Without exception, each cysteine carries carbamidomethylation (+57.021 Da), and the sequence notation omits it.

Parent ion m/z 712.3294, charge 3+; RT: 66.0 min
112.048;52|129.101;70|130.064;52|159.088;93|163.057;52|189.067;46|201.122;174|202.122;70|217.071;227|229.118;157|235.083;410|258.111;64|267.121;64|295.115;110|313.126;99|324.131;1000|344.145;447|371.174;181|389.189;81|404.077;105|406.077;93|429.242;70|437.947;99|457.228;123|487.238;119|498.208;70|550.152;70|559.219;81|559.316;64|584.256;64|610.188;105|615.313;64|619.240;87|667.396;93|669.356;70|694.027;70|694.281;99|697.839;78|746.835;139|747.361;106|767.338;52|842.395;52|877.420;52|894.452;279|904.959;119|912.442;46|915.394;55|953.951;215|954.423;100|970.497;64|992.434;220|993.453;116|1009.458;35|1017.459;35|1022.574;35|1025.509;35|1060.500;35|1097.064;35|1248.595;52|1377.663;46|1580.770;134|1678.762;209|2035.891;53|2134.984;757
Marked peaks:
b3: 344.145
y8: 992.434
y13: 1678.762
a2: 201.122
b2: 229.118
y12^2: 746.835
y13-98: 1580.770
b4: 457.228
y12-98^2: 697.839
y1-18: 129.101
y6-98: 669.356
y16: 2035.891
y6: 767.338
y10: 1248.595
y16-18^2: 1009.458
y9-98: 1022.574
Sequence: VEDLWDEQKPQLS(ph)PNEK (99%)
Modified residues: phosphorylation on S13
Chemical formula: C90H140N23O35P
Theoretical neutral mass: 2133.9620 Da
Precursor error: +2.1 ppm
Matched intensity: 25%
Residues whose order the peaks leave open: D6-E7, Q8-K9, P10-Q11, L12-K17

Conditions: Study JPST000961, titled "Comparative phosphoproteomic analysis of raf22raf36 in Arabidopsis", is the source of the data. Organism(s): Arabidopsis thaliana. Cleavage enzyme: trypsin. The experiment used TripleTOF 5600 as its mass spectrometer.